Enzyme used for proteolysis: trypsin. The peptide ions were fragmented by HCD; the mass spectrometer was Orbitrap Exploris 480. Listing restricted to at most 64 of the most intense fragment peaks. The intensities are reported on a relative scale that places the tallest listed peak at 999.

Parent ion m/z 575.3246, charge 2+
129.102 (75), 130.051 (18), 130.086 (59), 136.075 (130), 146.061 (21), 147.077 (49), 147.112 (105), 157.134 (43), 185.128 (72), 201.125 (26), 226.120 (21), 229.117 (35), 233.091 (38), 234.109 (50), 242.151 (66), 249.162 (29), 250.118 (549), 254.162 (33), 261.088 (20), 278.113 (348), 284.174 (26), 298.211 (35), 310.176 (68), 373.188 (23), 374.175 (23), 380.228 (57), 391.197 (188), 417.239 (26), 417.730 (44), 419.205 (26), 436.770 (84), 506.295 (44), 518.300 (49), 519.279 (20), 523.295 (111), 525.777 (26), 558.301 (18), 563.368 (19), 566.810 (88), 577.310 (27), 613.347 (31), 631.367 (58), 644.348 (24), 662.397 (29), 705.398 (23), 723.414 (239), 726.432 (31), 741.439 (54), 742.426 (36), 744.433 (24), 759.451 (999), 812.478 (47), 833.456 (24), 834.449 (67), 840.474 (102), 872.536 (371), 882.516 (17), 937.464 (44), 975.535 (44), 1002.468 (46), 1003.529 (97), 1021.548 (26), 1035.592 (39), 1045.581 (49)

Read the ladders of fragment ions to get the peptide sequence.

A neutral mass of 1148.635 Da follows from the precursor at m/z 575.3246 with charge 2+.

In the y series, reading runs from the C-terminus and begins at water plus a proton (19.018):
y1 147.112: +128.094 = K
y2 310.176: +163.064 = Y
y4 506.295: +196.119 = a gap, perhaps P + V
y5 662.397: +156.102 = R
y6 759.451: +97.054 = P
y7 872.536: +113.085 = L/I
y8 1035.592: +163.056 = Y
From: last y ion; to: whole peptide (MH+); difference: 114.05 = N

b ladder as read from the N-terminus, with a proton (1.007) as the base:
b2 278.113: +277.106 = a gap, perhaps N + Y
b3 391.197: +113.084 = L/I
b5 644.348: +253.151 = a gap, perhaps P + R
b7 840.474: +196.126 = a gap, perhaps P + V
b8 1003.529: +163.055 = Y
Mass difference, last b ion to MH+ minus H2O: 128.10 = K

These singly charged ions give only part of the sequence: NYLPR<gap 196.126>YK. Leu and Ile weigh the same, so both are written L.

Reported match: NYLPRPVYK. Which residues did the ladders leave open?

196.126 = PV (calculated 196.121)
The whole peptide comes to 1148.634 Da, against 1148.635 measured.

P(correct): 0.99
Assigned peaks: 129.102 [y1-18] | 130.086 [y1-17] | 136.075 [immonium Y] | 147.112 [y1] | 250.118 [a2] | 254.162 [int PR] | 261.088 [b2-17] | 278.113 [b2] | 310.176 [y2] | 373.188 [b3-18] | 374.175 [b3-17] | 380.228 [y6^2] | 391.197 [b3] | 436.770 [y7^2] | 506.295 [y4] | 518.300 [y8^2] | 566.810 [precursor-17^2] | 613.347 [int PRPVY] | 644.348 [b5] | 662.397 [y5] | 742.426 [y6-17] | 759.451 [y6] | 812.478 [a7] | 840.474 [b7] | 872.536 [y7] | 975.535 [a8] | 1003.529 [b8] | 1035.592 [y8]